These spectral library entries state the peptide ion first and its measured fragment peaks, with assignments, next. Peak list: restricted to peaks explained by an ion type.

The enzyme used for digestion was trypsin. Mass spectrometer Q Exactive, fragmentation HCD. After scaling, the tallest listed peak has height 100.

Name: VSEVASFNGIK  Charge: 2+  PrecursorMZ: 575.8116
84.045  18 = imm E-H2O, 84.081  26 = imm K-NH3, 86.097  76 = imm L/I, 102.055  71 = imm E,
120.081  29 = imm F, 129.102  37 = y(1)-H2O, 130.086  16 = y(1)-NH3, 143.118  27 = int. VA-CO,
147.113  33 = y(1), 159.113  66 = a(2), 169.097  53 = b(2)-H2O, 171.113  46 = int. VA,
187.108  74 = b(2), 189.087  23 = int. SE-CO, 199.071  23 = int. SE-H2O, 201.123  31 = int. EV-CO,
217.082  53 = int. SE, 229.118  10 = int. EV, 298.140  87 = b(3)-H2O, 316.150  54 = b(3),
317.218  24 = y(3), 387.185  8 = int. SEVA, 406.171  9 = int. SFNG, 431.261  21 = y(4),
578.330  21 = y(5), 665.361  56 = y(6), 736.398  100 = y(7), 835.467  50 = y(8),
964.511  26 = y(9), 1051.542  32 = y(10)
Match confidence: 99%

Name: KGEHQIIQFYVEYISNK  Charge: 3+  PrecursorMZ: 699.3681
147.113  27 = y(1), 201.123  18 = int. IS, 229.118  30 = int. VE, 235.144  30 = int. YV-CO,
242.150  31 = int. QI, 261.156  36 = y(2), 263.139  17 = int. YV, 283.144  27 = int. FY-CO,
290.645  47 = b(5)++, 293.113  18 = int. EY, 311.139  17 = int. FY, 347.187  46 = b(6)++,
348.188  100 = y(3), 392.181  38 = int. YVE, 403.729  30 = b(7)++, 452.225  27 = b(4),
459.245  18 = b(8)-NH3++, 461.272  47 = y(4), 467.759  82 = b(8)++, 541.293  50 = b(9)++,
563.255  14 = b(5)-NH3, 580.283  52 = b(5), 622.825  17 = b(10)++, 624.335  53 = y(5),
665.372  18 = a(6), 693.367  83 = b(6), 753.377  83 = y(6), 806.452  61 = b(7),
852.446  78 = y(7), 934.510  44 = b(8), 1015.508  59 = y(8), 1081.579  35 = b(9),
1162.577  41 = y(9), 1273.614  14 = y(10)-NH3
Match confidence: 99%

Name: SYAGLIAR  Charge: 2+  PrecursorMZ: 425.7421
86.097  54 = imm L/I, 112.087  5 = imm R-NH3, 136.075  4 = imm Y, 158.092  12 = y(1)-NH3,
175.119  46 = y(1), 185.128  3 = int. IA, 199.180  6 = int. LI-CO, 227.175  7 = int. LI,
229.129  14 = y(2)-NH3, 246.155  16 = y(2), 342.213  7 = y(3)-NH3, 351.165  17 = a(4),
359.239  36 = y(3), 379.160  29 = b(4), 472.323  100 = y(4), 492.244  8 = b(5)
Match confidence: 95%